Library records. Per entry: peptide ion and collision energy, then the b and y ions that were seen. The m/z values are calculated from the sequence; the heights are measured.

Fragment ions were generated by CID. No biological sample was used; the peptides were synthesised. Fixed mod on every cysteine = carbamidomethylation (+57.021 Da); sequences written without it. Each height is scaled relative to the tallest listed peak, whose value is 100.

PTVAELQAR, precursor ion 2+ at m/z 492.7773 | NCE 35
m=175.119;h=6 = y1
m=199.108;h=22 = b2
m=246.156;h=8 = y2
m=298.176;h=12 = b3
m=308.674;h=3 = y5²⁺
m=344.193;h=1 = y6²⁺
m=369.213;h=15 = b4
m=374.215;h=25 = y3
m=393.727;h=4 = y7²⁺
m=444.251;h=8 = y8²⁺
m=487.299;h=32 = y4
m=498.256;h=3 = b5
m=611.340;h=8 = b6
m=616.341;h=51 = y5
m=687.378;h=100 = y6
m=739.398;h=6 = b7
m=786.447;h=90 = y7
m=810.436;h=4 = b8
m=887.495;h=24 = y8

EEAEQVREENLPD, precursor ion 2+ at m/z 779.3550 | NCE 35
m=231.098;h=17 = y2
m=344.182;h=4 = y3
m=458.225;h=1 = y4
m=459.172;h=1 = b4
m=486.225;h=2 = b8²⁺
m=550.746;h=1 = b9²⁺
m=587.267;h=2 = y5
m=607.768;h=5 = b10²⁺
m=614.794;h=2 = y10²⁺
m=650.312;h=9 = y11²⁺
m=664.310;h=35 = b11²⁺
m=686.299;h=6 = b6
m=712.836;h=11 = b12²⁺
m=714.834;h=3 = y12²⁺
m=716.310;h=3 = y6
m=842.400;h=3 = b7
m=872.411;h=11 = y7
m=971.443;h=7 = b8
m=1099.538;h=2 = y9
m=1100.485;h=7 = b9
m=1214.528;h=9 = b10
m=1299.618;h=1 = y11
m=1327.612;h=100 = b11

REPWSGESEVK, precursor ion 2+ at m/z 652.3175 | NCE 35
m=246.181;h=22 = y2
m=286.151;h=8 = b2
m=357.172;h=3 = b6²⁺
m=375.224;h=1 = y3
m=421.693;h=2 = b7²⁺
m=462.256;h=20 = y4
m=465.209;h=3 = b8²⁺
m=529.731;h=4 = b9²⁺
m=569.283;h=9 = b4
m=579.265;h=2 = b10²⁺
m=656.315;h=1 = b5
m=713.337;h=5 = b6
m=735.352;h=5 = y7
m=842.379;h=35 = b7
m=929.411;h=9 = b8
m=1018.484;h=16 = y9
m=1058.454;h=100 = b9
m=1147.527;h=4 = y10
m=1157.522;h=42 = b10

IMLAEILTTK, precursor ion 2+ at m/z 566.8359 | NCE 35
m=245.132;h=29 = b2
m=248.160;h=2 = y2
m=288.192;h=1 = y5²⁺
m=349.208;h=24 = y3
m=358.216;h=11 = b3
m=429.253;h=7 = b4
m=444.774;h=9 = y8²⁺
m=462.292;h=10 = y4
m=510.294;h=7 = y9²⁺
m=558.296;h=12 = b5
m=575.376;h=8 = y5
m=671.380;h=10 = b6
m=704.419;h=21 = y6
m=775.456;h=38 = y7
m=784.464;h=18 = b7
m=885.511;h=1 = b8
m=888.540;h=100 = y8
m=1019.581;h=6 = y9

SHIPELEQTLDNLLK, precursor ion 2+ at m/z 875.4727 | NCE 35
m=338.182;h=25 = b3
m=487.324;h=3 = y4
m=602.351;h=2 = y5
m=677.362;h=3 = b6
m=706.885;h=3 = y12²⁺
m=715.435;h=1 = y6
m=745.878;h=3 = b13²⁺
m=763.427;h=14 = y13²⁺
m=806.404;h=3 = b7
m=816.483;h=2 = y7
m=934.463;h=1 = b8
m=944.541;h=3 = y8
m=1035.510;h=1 = b9
m=1073.584;h=5 = y9
m=1148.595;h=2 = b10
m=1186.668;h=3 = y10
m=1263.622;h=5 = b11
m=1315.710;h=1 = y11
m=1412.763;h=100 = y12
m=1490.749;h=1 = b13
m=1525.847;h=9 = y13
m=1603.833;h=1 = b14

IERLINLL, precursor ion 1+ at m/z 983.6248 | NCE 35
m=399.235;h=17 = b3
m=512.319;h=4 = b4
m=625.403;h=7 = b5
m=739.446;h=35 = b6
m=741.498;h=96 = y6
m=852.530;h=52 = b7
m=870.541;h=100 = y7

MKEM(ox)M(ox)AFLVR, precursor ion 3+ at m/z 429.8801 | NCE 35
m=130.575;h=2 = b2²⁺
m=175.119;h=8 = y1
m=194.139;h=2 = y3²⁺
m=260.143;h=7 = b2
m=267.674;h=7 = y4²⁺
m=274.187;h=24 = y2
m=303.192;h=2 = y5²⁺
m=342.132;h=12 = b5²⁺
m=376.710;h=6 = y6²⁺
m=377.650;h=34 = b6²⁺
m=387.271;h=75 = y3
m=389.185;h=4 = b3
m=450.228;h=4 = y7²⁺
m=451.184;h=24 = b7²⁺
m=507.727;h=8 = b8²⁺
m=514.749;h=20 = y8²⁺
m=534.340;h=67 = y4
m=536.221;h=4 = b4
m=557.261;h=2 = b9²⁺
m=578.796;h=100 = y9²⁺
m=605.377;h=13 = y5
m=683.256;h=4 = b5
m=754.293;h=9 = b6
m=901.362;h=4 = b7
m=1014.446;h=2 = b8

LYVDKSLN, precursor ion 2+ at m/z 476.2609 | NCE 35
m=277.155;h=44 = b2
m=338.187;h=1 = y6²⁺
m=376.223;h=7 = b3
m=410.234;h=4 = b7²⁺
m=419.719;h=6 = y7²⁺
m=461.272;h=3 = y4
m=491.250;h=1 = b4
m=576.299;h=22 = y5
m=675.367;h=100 = y6
m=706.377;h=1 = b6
m=819.461;h=8 = b7
m=838.430;h=4 = y7

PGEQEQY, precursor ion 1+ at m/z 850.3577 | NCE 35
m=284.124;h=6 = b3
m=310.140;h=14 = y2
m=412.183;h=27 = b4
m=541.225;h=25 = b5
m=669.284;h=100 = b6
m=696.284;h=13 = y5

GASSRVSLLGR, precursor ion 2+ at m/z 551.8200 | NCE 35
m=175.119;h=24 = y1
m=216.098;h=6 = b3
m=232.140;h=17 = y2
m=273.174;h=1 = y5²⁺
m=279.653;h=1 = b6²⁺
m=303.130;h=2 = b4
m=322.708;h=2 = y6²⁺
m=323.169;h=1 = b7²⁺
m=345.224;h=24 = y3
m=379.711;h=7 = b8²⁺
m=400.759;h=12 = y7²⁺
m=444.275;h=74 = y8²⁺
m=458.309;h=25 = y4
m=459.231;h=66 = b5
m=464.764;h=4 = b10²⁺
m=487.791;h=12 = y9²⁺
m=523.309;h=10 = y10²⁺
m=545.341;h=84 = y5
m=558.299;h=9 = b6
m=644.409;h=100 = y6
m=645.331;h=39 = b7
m=758.416;h=47 = b8
m=800.510;h=2 = y7
m=871.500;h=79 = b9
m=887.542;h=1 = y8
m=928.521;h=75 = b10
m=974.574;h=3 = y9

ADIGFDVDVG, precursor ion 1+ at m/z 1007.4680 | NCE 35
m=504.230;h=3 = y5
m=619.272;h=4 = b6
m=708.320;h=2 = y7
m=718.341;h=21 = b7
m=821.404;h=4 = y8
m=833.368;h=21 = b8
m=932.436;h=100 = b9

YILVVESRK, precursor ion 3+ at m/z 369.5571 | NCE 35
m=277.155;h=10 = b2
m=309.682;h=2 = y5²⁺
m=359.216;h=4 = y6²⁺
m=390.246;h=1 = y3
m=415.758;h=100 = y7²⁺
m=472.300;h=9 = y8²⁺
m=519.289;h=1 = y4
m=618.357;h=2 = y5

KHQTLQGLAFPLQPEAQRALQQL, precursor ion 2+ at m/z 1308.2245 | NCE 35
m=495.267;h=1 = b4
m=572.340;h=1 = y5
m=608.352;h=7 = b5
m=667.883;h=1 = b12²⁺
m=728.441;h=5 = y6
m=736.410;h=7 = b6
m=793.432;h=3 = b7
m=856.500;h=5 = y7
m=906.516;h=18 = b8
m=927.537;h=21 = y8
m=977.553;h=34 = b9
m=1004.552;h=2 = y18²⁺
m=1022.558;h=7 = b18²⁺
m=1056.580;h=4 = y9
m=1058.077;h=5 = b19²⁺
m=1061.094;h=1 = y19²⁺
m=1114.619;h=22 = b20²⁺
m=1124.621;h=94 = b10
m=1153.632;h=100 = y10
m=1175.647;h=3 = y21²⁺
m=1178.648;h=31 = b21²⁺
m=1221.674;h=3 = b11
m=1242.677;h=36 = b22²⁺
m=1244.177;h=91 = y22²⁺
m=1281.691;h=21 = y11